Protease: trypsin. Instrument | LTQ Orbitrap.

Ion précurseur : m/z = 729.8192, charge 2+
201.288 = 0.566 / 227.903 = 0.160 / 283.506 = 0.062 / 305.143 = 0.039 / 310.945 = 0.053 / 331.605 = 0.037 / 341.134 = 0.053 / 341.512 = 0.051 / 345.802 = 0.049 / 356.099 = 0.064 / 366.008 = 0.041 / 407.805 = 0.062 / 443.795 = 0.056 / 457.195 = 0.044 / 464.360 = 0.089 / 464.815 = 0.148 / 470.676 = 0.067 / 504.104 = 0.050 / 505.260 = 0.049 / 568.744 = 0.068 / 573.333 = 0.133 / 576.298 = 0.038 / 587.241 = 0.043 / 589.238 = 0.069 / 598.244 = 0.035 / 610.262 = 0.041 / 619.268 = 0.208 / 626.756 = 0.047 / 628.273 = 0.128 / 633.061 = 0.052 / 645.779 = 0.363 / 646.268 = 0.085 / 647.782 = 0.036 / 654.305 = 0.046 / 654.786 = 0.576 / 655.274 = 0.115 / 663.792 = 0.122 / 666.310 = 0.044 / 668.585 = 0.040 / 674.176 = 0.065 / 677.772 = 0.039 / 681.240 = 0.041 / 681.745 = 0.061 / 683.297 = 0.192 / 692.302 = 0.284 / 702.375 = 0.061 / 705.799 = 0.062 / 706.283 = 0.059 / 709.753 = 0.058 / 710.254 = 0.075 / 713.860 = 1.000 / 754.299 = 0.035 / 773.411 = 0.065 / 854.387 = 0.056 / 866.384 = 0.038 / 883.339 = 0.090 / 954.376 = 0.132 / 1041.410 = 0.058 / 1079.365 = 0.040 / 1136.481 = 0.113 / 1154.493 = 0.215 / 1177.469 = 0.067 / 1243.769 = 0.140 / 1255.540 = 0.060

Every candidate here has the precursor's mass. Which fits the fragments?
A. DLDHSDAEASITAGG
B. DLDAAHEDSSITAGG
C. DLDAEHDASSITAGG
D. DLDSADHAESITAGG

Answer: A

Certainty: 99%
What each peak is:
- 305.14: y4
- 505.26: y6
- 568.74: b11-H2O²⁺
- 576.30: y7
- 619.27: b12-H2O²⁺
- 628.27: b12²⁺
- 654.79: b13-H2O²⁺
- 663.79: b13²⁺
- 683.30: b14-H2O²⁺
- 692.30: b14²⁺
- 754.30: b7
- 883.34: b8
- 954.38: b9
- 1041.41: b10
- 1136.48: b11-H2O
- 1154.49: b11
- 1255.54: b12